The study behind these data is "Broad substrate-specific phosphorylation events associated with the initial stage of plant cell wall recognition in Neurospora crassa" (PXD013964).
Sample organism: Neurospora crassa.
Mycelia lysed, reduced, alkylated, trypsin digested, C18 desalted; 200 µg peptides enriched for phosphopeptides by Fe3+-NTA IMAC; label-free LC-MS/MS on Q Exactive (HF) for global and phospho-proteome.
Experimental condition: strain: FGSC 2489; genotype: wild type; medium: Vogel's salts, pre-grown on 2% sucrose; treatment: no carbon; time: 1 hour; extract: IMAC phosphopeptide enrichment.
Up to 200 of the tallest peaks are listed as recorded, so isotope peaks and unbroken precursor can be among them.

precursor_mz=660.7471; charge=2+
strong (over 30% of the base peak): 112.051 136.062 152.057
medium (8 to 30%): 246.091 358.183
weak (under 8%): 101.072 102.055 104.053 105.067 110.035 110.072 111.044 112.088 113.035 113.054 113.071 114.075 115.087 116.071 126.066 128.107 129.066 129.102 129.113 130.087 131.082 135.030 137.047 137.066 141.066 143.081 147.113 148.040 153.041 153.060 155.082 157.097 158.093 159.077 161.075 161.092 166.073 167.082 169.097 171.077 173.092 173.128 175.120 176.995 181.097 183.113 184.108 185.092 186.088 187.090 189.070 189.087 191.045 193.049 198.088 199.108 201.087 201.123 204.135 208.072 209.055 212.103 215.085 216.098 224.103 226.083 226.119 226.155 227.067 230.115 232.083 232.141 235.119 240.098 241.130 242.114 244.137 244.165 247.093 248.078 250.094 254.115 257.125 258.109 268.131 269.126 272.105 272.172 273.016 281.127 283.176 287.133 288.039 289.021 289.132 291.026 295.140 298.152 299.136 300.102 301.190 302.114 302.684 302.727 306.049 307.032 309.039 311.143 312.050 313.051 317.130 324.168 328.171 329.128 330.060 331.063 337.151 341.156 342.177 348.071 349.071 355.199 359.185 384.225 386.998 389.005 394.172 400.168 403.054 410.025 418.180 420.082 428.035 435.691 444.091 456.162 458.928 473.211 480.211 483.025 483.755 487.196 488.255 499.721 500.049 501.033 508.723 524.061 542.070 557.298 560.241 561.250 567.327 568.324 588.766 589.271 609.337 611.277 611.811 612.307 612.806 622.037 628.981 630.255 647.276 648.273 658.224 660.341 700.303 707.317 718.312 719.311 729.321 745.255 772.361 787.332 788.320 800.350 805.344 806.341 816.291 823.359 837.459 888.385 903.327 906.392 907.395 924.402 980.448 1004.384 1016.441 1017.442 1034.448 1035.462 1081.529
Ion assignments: [(175.120, "y1 +R"), (232.141, "y2 +G"), (456.162, "y4 +GS[Phospho]"), (658.224, "y6 +SD"), (745.255, "y7 +S"), (816.291, "y8 +A"), (903.327, "y9 +S"), (189.070, "b2 +GM"), (246.091, "b3 +G"), (317.130, "b4 +A"), (418.180, "b5 +T"), (158.093, "y1-NH3"), (358.183, "y4-H3PO4"), (473.211, "y5-H3PO4"), (560.241, "y6-H3PO4"), (647.276, "y7-H3PO4"), (718.312, "y8-H3PO4"), (805.344, "y9-H3PO4"), (906.392, "y10-H3PO4"), (1034.448, "y12-H3PO4"), (400.168, "b5-H2O"), (487.196, "b6-H2O"), (161.075, "a2"), (289.132, "a4"), (104.053, "imm. M"), (112.088, "imm. R-NH3"), (129.113, "imm. R"), (247.093, "b3 isotope"), (359.185, "y4-H3PO4 isotope"), (561.250, "y6-H3PO4 isotope"), (648.273, "y7-H3PO4 isotope"), (719.311, "y8-H3PO4 isotope"), (806.341, "y9-H3PO4 isotope"), (907.395, "y10-H3PO4 isotope"), (1035.462, "y12-H3PO4 isotope")]
Best match: GMGATSASSDGS[Phospho]GR
Estimated confidence: 0.90
Other possibilities: GMGATSASS[Phospho]DGSGR, 0.05
Modified residues: phosphorylation on S12; Residues the ladder does not order: G1-M2, S9-D10, G11-S12